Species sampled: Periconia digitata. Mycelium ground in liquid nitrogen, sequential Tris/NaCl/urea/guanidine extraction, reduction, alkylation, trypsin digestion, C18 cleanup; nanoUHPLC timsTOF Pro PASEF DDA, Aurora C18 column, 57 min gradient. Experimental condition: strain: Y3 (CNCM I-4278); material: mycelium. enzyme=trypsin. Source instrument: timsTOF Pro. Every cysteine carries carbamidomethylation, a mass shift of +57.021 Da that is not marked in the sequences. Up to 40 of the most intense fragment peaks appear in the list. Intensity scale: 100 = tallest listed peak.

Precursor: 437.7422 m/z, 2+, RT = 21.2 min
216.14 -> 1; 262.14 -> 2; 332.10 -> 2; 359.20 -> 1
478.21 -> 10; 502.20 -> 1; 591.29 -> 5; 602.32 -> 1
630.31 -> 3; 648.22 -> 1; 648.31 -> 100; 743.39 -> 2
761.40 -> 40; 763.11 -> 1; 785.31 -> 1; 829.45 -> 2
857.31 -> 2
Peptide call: LLGLSEDK [secure]
Theoretical neutral mass: 873.4807 Da | Precursor mass error: -12.5 ppm | Protein: acetyl-CoA C-acetyltransferase (PDIGIT_LOCUS2014, A0A9W4U300) | Protein's organism: Periconia digitata | Measured neutral mass: 873.470 Da | Residues whose order the peaks leave open: S5-E6, D7-K8
Annotation:
262.14 y2
478.21 y4
591.29 y5
648.31 y6
761.40 y7
630.31 y6-H2O
743.39 y7-H2O